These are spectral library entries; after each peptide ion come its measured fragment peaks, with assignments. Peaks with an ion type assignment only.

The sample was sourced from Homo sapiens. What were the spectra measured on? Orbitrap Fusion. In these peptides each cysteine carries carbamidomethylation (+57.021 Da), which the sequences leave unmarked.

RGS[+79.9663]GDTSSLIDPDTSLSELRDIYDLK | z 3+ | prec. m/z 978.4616
129.102=28 y1-H2O
130.086=15 y1-NH3
136.075=9 imm Y
147.112=31 y1
201.123=7 internal SL
213.086=9 internal DP
214.130=9 b2
229.118=6 internal ID
242.186=7 y2-H2O
260.196=83 y2
283.151=18 b3-H3PO4
375.224=15 y3
455.199=11 b5-H3PO4
538.286=9 y4
553.177=13 b5
651.372=10 y5
730.317=7 b8-H3PO4
776.914=25 y13²⁺
810.279=11 b8-H2O
843.397=9 b9-H3PO4
873.944=6 y15-H2O²⁺
882.953=73 y15²⁺
923.362=11 b9-H2O
945.802=100 precursor-H3PO4³⁺
956.472=7 b10-H3PO4
972.453=10 precursor-H2O³⁺
1054.464=17 b10
1071.504=60 b11-H3PO4
1093.019=7 b21-H3PO4²⁺
1151.481=7 b11-H2O
1169.481=50 b11
1251.656=14 y10
1252.640=7 y10 iso1
1283.586=8 b13-H3PO4
1288.605=43 b24-H3PO4²⁺
1337.595=16 b24²⁺
1345.141=9 b25-H3PO4²⁺
1764.896=9 y15
Confidence: 0.99

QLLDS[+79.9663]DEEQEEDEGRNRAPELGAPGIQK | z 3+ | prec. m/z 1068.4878
129.102=33 y1-H2O
130.086=20 y1-NH3
147.112=33 y1
214.155=54 a2
224.139=28 b2-H2O
242.150=32 b2
257.161=38 y2-H2O
258.145=59 y2-NH3
275.171=39 y2
355.234=14 b3
396.224=21 internal PGIQ
452.251=24 b4-H2O
542.330=78 y5
782.438=27 y15²⁺
838.450=16 y16-NH3²⁺
846.960=71 y16²⁺
904.472=15 y17²⁺
968.993=15 y18²⁺
1009.564=18 y10
1035.822=49 precursor-H3PO4³⁺
1062.490=18 precursor-H2O³⁺
1062.813=100 precursor-NH3³⁺
1089.028=12 y20-NH3²⁺
1089.511=13 y20-NH3²⁺ iso1
1097.535=14 y20²⁺
1226.581=19 y22²⁺
1318.603=19 y24-H3PO4²⁺
1323.052=15 b23-NH3²⁺
1376.120=28 y25-H3PO4²⁺
1432.662=31 y26-H3PO4²⁺
Confidence: 0.99

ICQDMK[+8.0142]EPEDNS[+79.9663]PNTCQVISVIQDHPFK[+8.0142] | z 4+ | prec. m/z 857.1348
133.042=9 imm C(cam)
137.116=12 y1-H2O
155.126=5 y1
235.119=4 internal HP
244.092=4 internal QD
246.127=13 a2
274.122=39 b2
289.096=19 internal CQ
302.195=6 y2
313.150=5 internal PNT
388.165=5 internal CQV
390.145=5 internal TCQ
399.248=34 y3
402.181=5 b3
404.123=12 internal CQD
446.742=8 y7²⁺
494.228=6 internal IQDH
512.227=5 internal DMK[+8.0142]E
517.208=8 b4
518.297=12 y4-H2O
535.164=7 internal CQDM
536.307=22 y4
539.793=9 y9²⁺
596.334=7 y10²⁺
601.241=9 internal PNTCQ
648.250=7 b5
651.334=13 y5
700.307=6 internal PNTCQV
761.381=6 y6-H2O
762.369=8 y6-NH3
779.392=27 y6
875.369=5 b15-H3PO4²⁺
892.477=58 y7
895.391=6 b7-H2O
913.399=25 b7
945.984=16 y16²⁺
991.544=25 y8
1019.415=5 b17-H3PO4²⁺
1078.576=100 y9
1191.660=64 y10
1290.728=18 y11
1368.559=4 b11
1418.782=5 y12
1437.578=4 b12-H3PO4
Confidence: 0.99

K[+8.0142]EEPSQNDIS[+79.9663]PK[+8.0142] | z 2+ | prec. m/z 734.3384
137.116=31 y1-H2O
234.169=3 y2-H2O
248.147=14 b2-H2O
252.180=19 y2
266.158=4 b2
321.201=6 y3-H3PO4
377.188=14 b3-H2O
395.201=23 b3
419.178=5 y3
434.285=23 y4-H3PO4
488.252=6 y9-H3PO4²⁺
532.267=4 y4
542.217=4 internal PSQND
549.314=3 y5-H3PO4
663.350=6 y6-H3PO4
685.349=100 precursor-H3PO4²⁺
707.349=3 b6
725.327=4 precursor-H2O²⁺
725.833=4 precursor-NH3²⁺
761.334=3 y6
821.393=3 b7
878.442=6 y8-H3PO4
936.411=13 b8
975.495=45 y9-H3PO4
1073.472=15 y9
1104.543=11 y10-H3PO4
1118.519=9 b10-H3PO4
1184.496=4 y10-H2O
1233.579=9 y11-H3PO4
1313.568=3 b11
Confidence: 0.99